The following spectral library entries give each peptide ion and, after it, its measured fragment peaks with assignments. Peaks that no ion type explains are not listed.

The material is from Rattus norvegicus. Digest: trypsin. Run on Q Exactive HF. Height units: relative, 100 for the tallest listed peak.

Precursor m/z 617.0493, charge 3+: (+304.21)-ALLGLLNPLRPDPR
• 175.1188:18 y1
• 254.1610:3 y2-H2O
• 255.1452:6 y2-NH3
• 272.1717:100 y2
• 305.2141:3 tag ion
• 348.2565:4 a1
• 376.2513:10 b1
• 489.3354:8 b2
• 579.3245:3 int(PLRPD)
• 602.4194:3 b3
• 659.4413:5 b4
• 772.5252:5 b5
• 885.6091:2 b6
• 999.6518:4 b7
• 1365.8904:3 b10
• 1577.9689:84 b12
Confidence in the match: very strong, 99%

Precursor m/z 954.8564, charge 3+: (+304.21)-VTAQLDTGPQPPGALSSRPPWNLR
• 175.1189:10 y1
• 305.2145:5 tag ion
• 404.2830:14 b1
• 704.4268:11 b4
• 782.4310:22 y6
• 817.5106:6 b5
• 932.5377:18 b6
• 1033.5844:5 b7
• 1090.6085:9 b8
• 1315.7112:9 b10
• 1433.7681:8 y13-NH3
• 1530.8187:42 y14-NH3
• 1547.8444:29 y14
• 1772.9551:8 y16
• 1829.9774:11 y17
• 1913.0092:5 y18-H2O
• 1931.0247:100 y18
• 2046.0504:8 y19
• 2159.1370:7 y20
• 2287.1965:7 y21
• 2358.2329:10 y22
• 2557.3513:6 b22-H2O
• 2671.4060:6 b23-NH3
Confidence in the match: very strong, 99%